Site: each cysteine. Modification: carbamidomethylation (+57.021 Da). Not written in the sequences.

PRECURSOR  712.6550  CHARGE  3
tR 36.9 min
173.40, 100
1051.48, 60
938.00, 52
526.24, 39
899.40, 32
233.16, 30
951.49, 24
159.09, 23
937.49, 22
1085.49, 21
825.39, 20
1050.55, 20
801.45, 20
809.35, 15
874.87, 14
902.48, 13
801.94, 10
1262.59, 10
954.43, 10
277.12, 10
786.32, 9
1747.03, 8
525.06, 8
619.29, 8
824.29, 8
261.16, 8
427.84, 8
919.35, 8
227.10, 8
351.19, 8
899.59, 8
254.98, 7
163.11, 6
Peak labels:
mz,ion
825.39,y_7
954.43,y_8
1051.48,y_9
526.24,y_9^2
619.29,y_10^2
786.32,b_6
899.40,b_7
1085.49,b_8
159.09,imm. W
Sequence: NQYDHQLWPEMEAAFEK (prob. 90%)
Elemental formula: C96H134N24O30S
Error: +0.6 ppm
Explained intensity: 34%
Bond coverage: 5 of 16
Source protein: E-cinnamoyl-CoA:R-phenyllactate CoA transferase (fldA, A0A0D8FU31)
Protein positions: 260-276
Precursor neutral mass: 2134.943 Da
Order not shown by the fragments: N1-Q6, M11-K17

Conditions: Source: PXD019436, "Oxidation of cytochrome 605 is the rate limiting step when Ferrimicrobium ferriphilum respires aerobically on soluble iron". Source organism: Ferrimicrobium acidiphilum DSM 19497. The study asks which respiratory proteins let the acidophilic actinobacterium Ferrimicrobium acidiphilum oxidise extracellular ferrous iron, combining in situ absorbance kinetics on intact cells with genomic and proteomic analysis. For the proteome, a single cell pellet was digested and fractionated offline into 12 fractions, each analysed by LC-MS/MS. The sample: run type: fraction series; strain: DSM 19497; material: cells; fraction: basic reverse phase fraction 08. Protease for the digest: trypsin. Measured on Orbitrap Fusion (HCD).